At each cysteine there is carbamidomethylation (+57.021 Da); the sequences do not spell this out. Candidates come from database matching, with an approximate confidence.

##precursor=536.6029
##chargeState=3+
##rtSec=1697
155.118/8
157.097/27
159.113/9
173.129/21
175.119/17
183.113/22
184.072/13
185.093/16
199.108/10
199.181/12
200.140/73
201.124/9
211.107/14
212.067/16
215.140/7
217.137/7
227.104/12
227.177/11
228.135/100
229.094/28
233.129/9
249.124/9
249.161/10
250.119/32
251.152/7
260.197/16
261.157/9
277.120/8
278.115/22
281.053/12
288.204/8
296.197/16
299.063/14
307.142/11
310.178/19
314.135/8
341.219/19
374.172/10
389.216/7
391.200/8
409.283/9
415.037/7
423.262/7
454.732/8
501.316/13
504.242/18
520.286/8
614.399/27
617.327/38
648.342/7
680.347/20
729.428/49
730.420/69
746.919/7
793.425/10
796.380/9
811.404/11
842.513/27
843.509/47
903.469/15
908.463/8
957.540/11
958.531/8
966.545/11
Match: SPEFMLNQTHLYK 90%
Modified residues: none | Molecular formula: C73H110N18O21S | Calculated monoisotopic mass: 1606.7814 Da | Error: +3.4 ppm | Explained intensity: 8% | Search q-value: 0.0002 | Residues the ladder does not order: S1-P2, F4-L6, N7-H10, Y12-K13
Marked peaks:
mz,ion
157.097,a2
185.093,b2
310.178,y2
314.135,b3
423.262,y3
903.469,y7
Further peaks fit a co-eluting peptide: NNLDLNVIR, 2+, precursor 535.80. Ions: y1 175.119, b2 229.094, y2 288.204, y4 501.316, y5 614.399, y6 729.428, y7 842.513

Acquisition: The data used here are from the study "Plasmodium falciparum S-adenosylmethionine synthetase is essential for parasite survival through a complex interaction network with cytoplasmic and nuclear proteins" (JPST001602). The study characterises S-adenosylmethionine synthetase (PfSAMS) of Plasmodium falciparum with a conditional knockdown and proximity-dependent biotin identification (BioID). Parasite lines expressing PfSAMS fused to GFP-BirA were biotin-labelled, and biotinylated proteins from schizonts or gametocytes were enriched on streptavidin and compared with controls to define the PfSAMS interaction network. Experimental condition: organism: Plasmodium falciparum; strain: NF54; extract: streptavidin pull-down of biotinylated proteins; method: nanoLC-MS/MS Orbitrap Exploris 480 DDA positive mode. Proteolysis: trypsin. Fragment ions were generated by HCD.